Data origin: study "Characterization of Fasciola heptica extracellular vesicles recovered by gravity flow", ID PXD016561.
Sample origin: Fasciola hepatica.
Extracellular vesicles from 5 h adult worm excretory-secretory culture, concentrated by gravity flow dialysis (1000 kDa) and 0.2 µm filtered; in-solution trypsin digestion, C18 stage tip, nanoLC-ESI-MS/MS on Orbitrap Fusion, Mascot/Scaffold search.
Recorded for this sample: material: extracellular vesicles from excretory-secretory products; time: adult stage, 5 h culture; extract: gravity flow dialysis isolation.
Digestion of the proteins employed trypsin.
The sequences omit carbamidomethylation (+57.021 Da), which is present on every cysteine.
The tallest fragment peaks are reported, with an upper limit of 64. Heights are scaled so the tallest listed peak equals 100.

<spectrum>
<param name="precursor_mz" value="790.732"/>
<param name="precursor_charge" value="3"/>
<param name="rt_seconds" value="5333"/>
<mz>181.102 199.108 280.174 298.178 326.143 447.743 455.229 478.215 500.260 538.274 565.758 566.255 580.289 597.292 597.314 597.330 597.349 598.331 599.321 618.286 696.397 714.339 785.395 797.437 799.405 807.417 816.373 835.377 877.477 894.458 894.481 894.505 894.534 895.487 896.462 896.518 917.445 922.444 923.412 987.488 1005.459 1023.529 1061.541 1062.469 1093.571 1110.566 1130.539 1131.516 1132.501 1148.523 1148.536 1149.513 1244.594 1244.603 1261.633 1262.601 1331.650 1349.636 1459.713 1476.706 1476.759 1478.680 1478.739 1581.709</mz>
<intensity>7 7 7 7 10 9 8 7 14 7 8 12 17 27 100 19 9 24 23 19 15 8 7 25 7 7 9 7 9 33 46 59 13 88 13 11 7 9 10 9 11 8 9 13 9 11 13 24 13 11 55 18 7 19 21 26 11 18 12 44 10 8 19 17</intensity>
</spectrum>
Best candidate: YPPPYPTTSGSISQPTVPPMPR
Conf.: fairly high, 90%
Formula: C108H164N26O32S; Calculated monoisotopic mass: 2369.1726 Da; Intensity explained: 31%; Protein match: Uncharacterized protein (D915_007932, A0A4E0R0R9); Position in protein: 122-143; Taxon: Fasciola hepatica; Residues the ladder does not order: Y1-P4, P6-T8, S9-S11, S13-Q14, P19-R22
Annotation:
- PTV internal, 298.178
- y8++, 447.743
- b4, 455.229
- y4, 500.260
- y5-NH3, 580.289
- y5, 597.314
- b5, 618.286
- y6, 696.397
- y7, 797.437
- y8-NH3, 877.477
- y8, 894.481
- b8, 917.445
- b11, 1148.523
- b12, 1261.633
- b14, 1476.706